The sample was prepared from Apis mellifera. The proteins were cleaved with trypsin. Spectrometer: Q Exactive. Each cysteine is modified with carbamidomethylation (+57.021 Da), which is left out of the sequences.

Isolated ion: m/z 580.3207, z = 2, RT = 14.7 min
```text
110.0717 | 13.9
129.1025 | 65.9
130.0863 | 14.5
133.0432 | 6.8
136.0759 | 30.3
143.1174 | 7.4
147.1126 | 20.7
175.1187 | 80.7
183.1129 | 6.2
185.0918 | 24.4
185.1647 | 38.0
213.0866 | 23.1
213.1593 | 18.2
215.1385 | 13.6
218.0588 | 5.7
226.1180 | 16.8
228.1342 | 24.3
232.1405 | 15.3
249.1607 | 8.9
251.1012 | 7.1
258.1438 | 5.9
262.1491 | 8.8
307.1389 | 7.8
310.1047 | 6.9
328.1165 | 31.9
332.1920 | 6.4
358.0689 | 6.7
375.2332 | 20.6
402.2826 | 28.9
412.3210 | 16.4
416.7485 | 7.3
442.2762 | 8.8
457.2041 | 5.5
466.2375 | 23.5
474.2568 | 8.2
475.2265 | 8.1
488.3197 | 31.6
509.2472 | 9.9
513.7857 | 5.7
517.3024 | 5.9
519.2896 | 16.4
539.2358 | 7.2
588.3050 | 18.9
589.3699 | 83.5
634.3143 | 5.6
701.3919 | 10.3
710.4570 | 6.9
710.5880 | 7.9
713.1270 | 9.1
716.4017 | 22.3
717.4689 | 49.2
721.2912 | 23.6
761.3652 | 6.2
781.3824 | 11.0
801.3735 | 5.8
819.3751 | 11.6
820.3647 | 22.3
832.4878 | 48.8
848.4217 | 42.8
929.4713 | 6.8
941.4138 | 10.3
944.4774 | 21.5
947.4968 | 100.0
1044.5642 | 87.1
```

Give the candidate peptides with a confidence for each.
LVVSEDDVRK
Confidence: 0.99

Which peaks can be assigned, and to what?
| m/z | ion |
|---|---|
| 147.1126 | y1 |
| 402.2826 | y3 |
| 517.3024 | y4 |
| 761.3652 | y6 |
| 848.4217 | y7 |
| 947.4968 | y8 |
| 213.1593 | b2 |
| 129.1025 | y1-H2O |
| 130.0863 | y1-NH3 |
| 929.4713 | y8-H2O |
| 185.1647 | a2 |
Further peaks fit a co-eluting peptide: DPDDKTILSR, charge 2, m/z 580.30; its peaks: y1 175.1187, b2 213.0866, y2 262.1491, y3 375.2332, y4 488.3197, y5 589.3699, y7 832.4878, y9 1044.5642